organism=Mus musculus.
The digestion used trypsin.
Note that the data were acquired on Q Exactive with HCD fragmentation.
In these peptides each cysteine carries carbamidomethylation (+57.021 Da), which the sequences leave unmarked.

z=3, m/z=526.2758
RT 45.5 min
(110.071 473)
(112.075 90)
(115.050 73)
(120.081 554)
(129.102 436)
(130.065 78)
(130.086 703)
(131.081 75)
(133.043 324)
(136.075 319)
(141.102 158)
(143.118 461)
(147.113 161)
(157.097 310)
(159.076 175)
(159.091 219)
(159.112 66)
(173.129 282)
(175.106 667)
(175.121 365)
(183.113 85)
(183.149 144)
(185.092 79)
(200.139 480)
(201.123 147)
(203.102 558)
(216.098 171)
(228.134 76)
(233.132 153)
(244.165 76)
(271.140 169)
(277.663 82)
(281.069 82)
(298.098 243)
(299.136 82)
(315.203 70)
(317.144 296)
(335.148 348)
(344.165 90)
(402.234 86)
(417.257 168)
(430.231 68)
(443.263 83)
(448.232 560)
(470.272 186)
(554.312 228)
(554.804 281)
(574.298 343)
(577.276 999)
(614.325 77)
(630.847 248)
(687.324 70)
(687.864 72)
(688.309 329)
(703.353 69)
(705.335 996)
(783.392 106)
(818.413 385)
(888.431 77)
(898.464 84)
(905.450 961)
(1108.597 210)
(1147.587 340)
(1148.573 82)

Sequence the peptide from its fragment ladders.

For precursor m/z 526.2758 and charge 3+: neutral mass 1575.806 Da.

The y series is read from the C-terminus and starts from water plus a proton (19.018):
y1 175.121: +156.103 = R
y2 335.148: +160.027 = C(+57.02)
y3 448.232: +113.084 = L/I
y4 577.276: +129.044 = E
y5 705.335: +128.059 = Q
y6 818.413: +113.078 = L/I
y7 905.450: +87.037 = S
y? 1147.587: +242.137 = a gap, perhaps E + L/I, or K + N
What remains between the final y ion and the whole peptide (MH+)? 429.23 = residues not identified by this step

b series, N-terminal end first, starting from the mass of a proton (1.007):
b2 203.102: +202.095 = a gap, perhaps A + M, or T + T
b3 317.144: +114.042 = N
b4 430.231: +113.087 = L/I

So far the sequence reads {202.095}NL{242.137}SLQELCR, with masses in place of the unread parts. Leu and Ile weigh the same, so both are written L.

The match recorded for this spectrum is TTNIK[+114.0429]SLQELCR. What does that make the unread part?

TT accounts for the 202.095 gap (calc. 202.095).
K[+114.0429] accounts for the 242.137 gap (calc. 242.138).
Total: 1575.804 Da calculated, 1575.806 Da from the precursor.

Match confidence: very high, 99%
What each peak is: y(4)+ at 577.28 | y(5)+ at 705.34 | y(7)+ at 905.45 | a(2)+ at 175.11 | y(3)+ at 448.23 | b(2)+ at 203.10 | internal-NI-CO at 200.14 | y(6)+ at 818.41 | y(1)+ at 175.12 | y(2)+ at 335.15 | y(8)++ at 574.30 | y(8)+ at 1147.59 | y(5)-NH3+ at 688.31 | immonium C(cam) at 133.04 | b(3)+ at 317.14 | internal-SL-CO at 173.13 | y(9)++ at 630.85 | internal-NIK[+114.0429] at 470.27 | internal-TN at 216.10 | internal-SL at 201.12 | y(5)-H2O++ at 344.17 | a(4)+ at 402.23 | internal-SL-H2O at 183.11 | internal-IK[+114.0429]S at 443.26 | b(3)-H2O+ at 299.14 | b(2)-H2O+ at 185.09 | y(7)-NH3+ at 888.43 | internal-NI at 228.13 | y(10)++ at 687.86 | y(5)-H2O+ at 687.32 | b(4)+ at 430.23